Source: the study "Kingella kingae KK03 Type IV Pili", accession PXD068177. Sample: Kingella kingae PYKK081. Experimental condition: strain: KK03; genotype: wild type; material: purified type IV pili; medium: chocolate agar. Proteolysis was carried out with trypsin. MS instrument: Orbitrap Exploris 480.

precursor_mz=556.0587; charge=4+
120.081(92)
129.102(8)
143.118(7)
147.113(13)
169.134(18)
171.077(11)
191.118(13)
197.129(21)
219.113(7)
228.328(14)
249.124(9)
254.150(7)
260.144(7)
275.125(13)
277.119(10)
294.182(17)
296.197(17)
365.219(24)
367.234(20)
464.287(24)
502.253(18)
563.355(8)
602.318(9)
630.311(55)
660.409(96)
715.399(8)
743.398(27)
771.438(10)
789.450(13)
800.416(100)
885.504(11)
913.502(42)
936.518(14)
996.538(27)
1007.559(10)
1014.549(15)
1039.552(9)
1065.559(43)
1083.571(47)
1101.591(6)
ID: HHLNQLGLTSIAFEPVVAFK, very strong
Modified residues: none
Mass error: +0.1 ppm
Explained intensity: 89%
Cleavages seen: 17 of 19
Source protein: Outer membrane protein NMB0088 (NCTC10529_00074, A0AAX2J1U1)
Residues: 146-165
What each peak is:
  120.081 imm F
  129.102 y1-H2O
  147.113 y1
  169.134 internal PV-CO
  191.118 internal AF-CO
  197.129 internal PV
  219.113 internal AF
  249.124 internal FE-CO
  275.125 b2
  277.119 internal FE
  294.182 y2
  296.197 internal PVV
  365.219 y3
  367.234 internal PVVA
  464.287 y4
  502.253 b4
  563.355 y5
  602.318 a5
  630.311 b5
  660.409 y6
  715.399 a6
  743.398 b6
  771.438 y7-H2O
  789.450 y7
  800.416 b7
  885.504 a8
  913.502 b8
  936.518 y8
  996.538 b9-H2O
  1007.559 y9
  1014.549 b9
  1083.571 b10-H2O
  1101.591 b10